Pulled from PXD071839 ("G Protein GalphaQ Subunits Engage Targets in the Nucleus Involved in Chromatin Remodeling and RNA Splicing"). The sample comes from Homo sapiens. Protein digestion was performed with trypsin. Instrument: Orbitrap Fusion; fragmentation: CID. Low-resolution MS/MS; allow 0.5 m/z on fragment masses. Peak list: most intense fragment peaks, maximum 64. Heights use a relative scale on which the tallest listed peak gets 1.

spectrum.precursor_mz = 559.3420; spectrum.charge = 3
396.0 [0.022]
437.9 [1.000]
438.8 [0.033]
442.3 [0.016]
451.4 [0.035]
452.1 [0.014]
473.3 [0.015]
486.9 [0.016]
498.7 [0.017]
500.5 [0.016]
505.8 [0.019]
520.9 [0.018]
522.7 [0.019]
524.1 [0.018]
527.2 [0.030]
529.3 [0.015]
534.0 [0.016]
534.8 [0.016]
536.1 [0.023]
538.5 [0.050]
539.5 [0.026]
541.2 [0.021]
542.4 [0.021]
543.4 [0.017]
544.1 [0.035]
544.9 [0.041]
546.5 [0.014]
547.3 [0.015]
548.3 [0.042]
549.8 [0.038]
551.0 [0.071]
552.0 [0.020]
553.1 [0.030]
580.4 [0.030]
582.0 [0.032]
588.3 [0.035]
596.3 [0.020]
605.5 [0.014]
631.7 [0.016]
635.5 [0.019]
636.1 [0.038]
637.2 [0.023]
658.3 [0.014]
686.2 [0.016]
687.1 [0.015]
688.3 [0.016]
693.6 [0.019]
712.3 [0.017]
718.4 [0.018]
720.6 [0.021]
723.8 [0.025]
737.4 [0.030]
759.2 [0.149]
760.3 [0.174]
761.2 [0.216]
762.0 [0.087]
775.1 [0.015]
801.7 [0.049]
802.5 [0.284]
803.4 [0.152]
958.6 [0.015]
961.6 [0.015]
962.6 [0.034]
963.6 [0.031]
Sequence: [TMTpro]-GPEVDLK[TMTpro]GPR
Reliability: 70%
Peaks accounted for: 437.9 y5++ | 544.9 y7++ | 588.3 b3+ | 802.5 b5+ | 803.4 b5+ 13C